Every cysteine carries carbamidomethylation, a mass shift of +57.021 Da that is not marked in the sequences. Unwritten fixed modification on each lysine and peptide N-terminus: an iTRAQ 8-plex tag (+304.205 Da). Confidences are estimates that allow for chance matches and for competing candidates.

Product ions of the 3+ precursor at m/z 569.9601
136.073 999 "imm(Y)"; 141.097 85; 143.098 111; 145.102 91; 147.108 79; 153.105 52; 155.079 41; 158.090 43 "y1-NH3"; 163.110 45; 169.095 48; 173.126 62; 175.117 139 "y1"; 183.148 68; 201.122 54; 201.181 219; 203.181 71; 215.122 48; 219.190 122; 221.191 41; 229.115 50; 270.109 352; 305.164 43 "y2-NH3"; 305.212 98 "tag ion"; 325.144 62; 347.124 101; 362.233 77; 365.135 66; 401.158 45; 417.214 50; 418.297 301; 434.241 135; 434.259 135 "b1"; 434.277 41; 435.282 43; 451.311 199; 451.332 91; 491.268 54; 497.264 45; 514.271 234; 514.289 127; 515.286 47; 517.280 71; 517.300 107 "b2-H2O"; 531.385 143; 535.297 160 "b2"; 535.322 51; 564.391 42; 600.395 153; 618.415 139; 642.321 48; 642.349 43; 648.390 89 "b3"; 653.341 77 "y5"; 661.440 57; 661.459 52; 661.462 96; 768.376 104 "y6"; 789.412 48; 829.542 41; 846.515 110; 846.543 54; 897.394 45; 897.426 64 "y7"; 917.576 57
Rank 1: ETLYEDSMLFR (confidence 99%)
Formula: C69[13C]7H118N17[15N]O24S; Monoisotopic mass: 1706.8492 Da; Error: +5.4 ppm; Matched intensity: 31%; Backbone bonds with an ion: 7 of 10; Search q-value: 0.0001; Taxon: Arachis hypogaea; Measured neutral mass: 1706.858 Da

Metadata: Sampled organism(s): Arachis hypogaea. Recorded for this sample: run type: fraction series; material: shell; extract: high-pH reversed-phase peptide fraction; itraq channels: mixed treatment conditions. The sample was digested using trypsin. The instrument in this experiment was TripleTOF 5600.